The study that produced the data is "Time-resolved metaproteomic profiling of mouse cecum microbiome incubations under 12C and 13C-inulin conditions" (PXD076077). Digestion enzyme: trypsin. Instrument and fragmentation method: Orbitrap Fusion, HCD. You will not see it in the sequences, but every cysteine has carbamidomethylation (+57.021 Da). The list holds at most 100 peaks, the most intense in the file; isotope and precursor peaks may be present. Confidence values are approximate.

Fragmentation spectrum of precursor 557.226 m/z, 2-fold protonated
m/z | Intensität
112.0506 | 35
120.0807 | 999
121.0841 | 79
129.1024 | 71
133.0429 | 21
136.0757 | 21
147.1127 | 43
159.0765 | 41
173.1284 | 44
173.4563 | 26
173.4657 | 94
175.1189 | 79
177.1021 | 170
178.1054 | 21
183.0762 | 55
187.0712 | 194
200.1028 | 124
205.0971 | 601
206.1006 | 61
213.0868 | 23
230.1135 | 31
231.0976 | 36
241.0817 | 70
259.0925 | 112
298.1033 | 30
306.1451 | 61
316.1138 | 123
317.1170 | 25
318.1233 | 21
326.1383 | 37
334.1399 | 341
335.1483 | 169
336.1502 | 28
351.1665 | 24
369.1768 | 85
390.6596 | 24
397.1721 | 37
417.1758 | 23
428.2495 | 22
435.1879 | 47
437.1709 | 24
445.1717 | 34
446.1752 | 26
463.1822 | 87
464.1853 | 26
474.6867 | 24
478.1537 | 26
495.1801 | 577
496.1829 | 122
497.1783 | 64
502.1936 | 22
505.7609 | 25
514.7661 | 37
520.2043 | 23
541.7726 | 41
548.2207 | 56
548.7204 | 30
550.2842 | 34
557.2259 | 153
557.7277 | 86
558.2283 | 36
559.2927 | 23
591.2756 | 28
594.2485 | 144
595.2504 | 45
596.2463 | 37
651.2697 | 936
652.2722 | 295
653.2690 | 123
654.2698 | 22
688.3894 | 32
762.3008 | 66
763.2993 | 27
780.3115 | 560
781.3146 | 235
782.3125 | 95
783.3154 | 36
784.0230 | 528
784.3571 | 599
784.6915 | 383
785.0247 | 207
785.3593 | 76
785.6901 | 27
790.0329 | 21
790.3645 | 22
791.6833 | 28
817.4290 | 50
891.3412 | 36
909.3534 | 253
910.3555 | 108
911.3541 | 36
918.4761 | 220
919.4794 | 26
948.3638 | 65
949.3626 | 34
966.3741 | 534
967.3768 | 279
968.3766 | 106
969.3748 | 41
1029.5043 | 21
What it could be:
1. FGEQ(deam)GVCCR | very high
PTMs: deamidation on Q4; Chemical formula: C44H68N14O16S2; Calculated monoisotopic mass: 1112.4379 Da; Matched intensity: 70%; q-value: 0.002; Measured neutral mass: 1112.437 Da
Annotation:
175.1189	y_1
335.1483	y_2
495.1801	y_3
594.2485	y_4
651.2697	y_5
326.1383	y_5^2
780.3115	y_6
390.6596	y_6^2
909.3534	y_7
966.3741	y_8
205.0971	b_2
334.1399	b_3
463.1822	b_4
520.2043	b_5
478.1537	y_3-17
891.3412	y_7-18
948.3638	y_8-18
474.6867	y_8-18^2
445.1717	b_4-18
502.1936	b_5-18
177.1021	a_2
306.1451	a_3
435.1879	a_4
548.2207	parent-18^2
557.2259	parent^2
159.0765	int GE-28
187.0712	int GE
231.0976	int EQ(deam)-28
241.0817	int EQ(deam)-18
259.0925	int EQ(deam)
298.1033	int GEQ(deam)-18
316.1138	int GEQ(deam)
120.0807	imm F
133.0429	imm C(cam)
121.0841	imm F iso1
178.1054	a_2 iso1
206.1006	b_2 iso1
317.1170	int GEQ(deam) iso1
336.1502	y_2 iso1
464.1853	b_4 iso1
496.1829	y_3 iso1
548.7204	parent-18^2 iso1
557.7277	parent^2 iso1
558.2283	parent^2 iso2
595.2504	y_4 iso1
652.2722	y_5 iso1
781.3146	y_6 iso1
782.3125	y_6 iso2
783.3154	y_6 iso3
910.3555	y_7 iso1
911.3541	y_7 iso2
949.3626	y_8-18 iso1
967.3768	y_8 iso1
968.3766	y_8 iso2
969.3748	y_8 iso3